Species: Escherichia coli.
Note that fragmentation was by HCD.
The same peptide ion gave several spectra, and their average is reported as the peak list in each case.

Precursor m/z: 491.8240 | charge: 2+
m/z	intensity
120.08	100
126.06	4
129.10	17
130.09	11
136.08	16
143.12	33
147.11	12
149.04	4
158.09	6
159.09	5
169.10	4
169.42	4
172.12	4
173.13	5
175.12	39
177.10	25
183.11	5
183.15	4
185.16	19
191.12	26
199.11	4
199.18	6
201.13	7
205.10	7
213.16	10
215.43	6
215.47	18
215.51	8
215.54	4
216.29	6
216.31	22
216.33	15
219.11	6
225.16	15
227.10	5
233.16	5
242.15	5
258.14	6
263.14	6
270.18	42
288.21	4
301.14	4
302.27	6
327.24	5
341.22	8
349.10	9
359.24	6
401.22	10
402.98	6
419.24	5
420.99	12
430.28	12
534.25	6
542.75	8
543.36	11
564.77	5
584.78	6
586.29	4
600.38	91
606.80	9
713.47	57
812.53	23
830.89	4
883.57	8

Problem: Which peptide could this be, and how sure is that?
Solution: VAVLGLALAR (99%)

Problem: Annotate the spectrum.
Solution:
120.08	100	n/a
126.06	4	n/a
129.10	17	n/a
130.09	11	n/a
136.08	16	n/a
143.12	33	a2
147.11	12	n/a
149.04	4	n/a
158.09	6	y1-NH3
159.09	5	n/a
169.10	4	n/a
169.42	4	n/a
172.12	4	n/a
173.13	5	n/a
175.12	39	y1
177.10	25	n/a
183.11	5	n/a
183.15	4	n/a
185.16	19	n/a
191.12	26	n/a
199.11	4	n/a
199.18	6	n/a
201.13	7	n/a
205.10	7	n/a
213.16	10	n/a
215.43	6	n/a
215.47	18	n/a
215.51	8	n/a
215.54	4	n/a
216.29	6	n/a
216.31	22	n/a
216.33	15	n/a
219.11	6	n/a
225.16	15	n/a
227.10	5	n/a
233.16	5	n/a
242.15	5	internal-GLA
258.14	6	n/a
263.14	6	n/a
270.18	42	b3
288.21	4	n/a
301.14	4	n/a
302.27	6	n/a
327.24	5	n/a
341.22	8	internal-AVLG
349.10	9	n/a
359.24	6	y3
401.22	10	n/a
402.98	6	n/a
419.24	5	n/a
420.99	12	n/a
430.28	12	y4
534.25	6	n/a
542.75	8	n/a
543.36	11	y5
564.77	5	n/a
584.78	6	n/a
586.29	4	n/a
600.38	91	y6
606.80	9	n/a
713.47	57	y7
812.53	23	y8
830.89	4	n/a
883.57	8	y9

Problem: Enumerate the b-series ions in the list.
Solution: b3.

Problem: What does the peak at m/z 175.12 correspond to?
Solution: mz=175.12; ion=y1; description=the last residue (R), charge 1+

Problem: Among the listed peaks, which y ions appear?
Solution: y1, y3, y4, y5, y6, y7, y8 and y9.